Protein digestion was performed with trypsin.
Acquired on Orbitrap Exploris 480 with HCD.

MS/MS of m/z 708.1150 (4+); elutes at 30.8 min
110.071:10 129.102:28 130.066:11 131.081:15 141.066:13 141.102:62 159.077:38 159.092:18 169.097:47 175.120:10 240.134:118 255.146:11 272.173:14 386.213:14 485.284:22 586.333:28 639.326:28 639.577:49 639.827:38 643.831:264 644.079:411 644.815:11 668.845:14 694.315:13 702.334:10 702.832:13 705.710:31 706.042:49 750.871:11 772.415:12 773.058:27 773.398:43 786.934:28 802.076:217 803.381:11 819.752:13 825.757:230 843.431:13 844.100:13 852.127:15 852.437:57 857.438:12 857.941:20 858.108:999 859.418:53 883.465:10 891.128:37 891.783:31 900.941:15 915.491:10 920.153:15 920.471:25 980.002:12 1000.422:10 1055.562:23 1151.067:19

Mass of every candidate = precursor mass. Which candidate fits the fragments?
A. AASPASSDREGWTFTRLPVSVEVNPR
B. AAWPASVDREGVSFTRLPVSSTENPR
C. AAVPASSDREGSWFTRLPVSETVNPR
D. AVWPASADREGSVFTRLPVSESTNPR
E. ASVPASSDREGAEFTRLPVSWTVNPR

Choice E (ASVPASSDREGAEFTRLPVSWTVNPR). The b and y ion matches total 5 for A, 5 for B, 6 for C, 4 for D and 19 for E.

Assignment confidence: 0.99
Matched peaks:
131.081  a2
141.066  b2-H2O
141.102  int PA-CO
159.077  b2
159.092  immonium W
169.097  int PA
175.120  y1
240.134  b3-H2O
255.146  y2-NH3
272.173  y2
386.213  y3
485.284  y4
586.333  y5
643.831  y23 4+
644.079  y23 4+ 13C
694.315  b14-NH3 2+
702.832  b14 2+
705.710  y18 3+
706.042  y18 3+ 13C
772.415  y6
773.058  y20 3+
773.398  y20 3+ 13C
786.934  y13 2+
802.076  y21 3+
825.757  y22 3+
858.108  y23 3+
891.128  y24 3+
915.491  y16 2+
920.153  y25 3+
980.002  y17 2+
1055.562  y9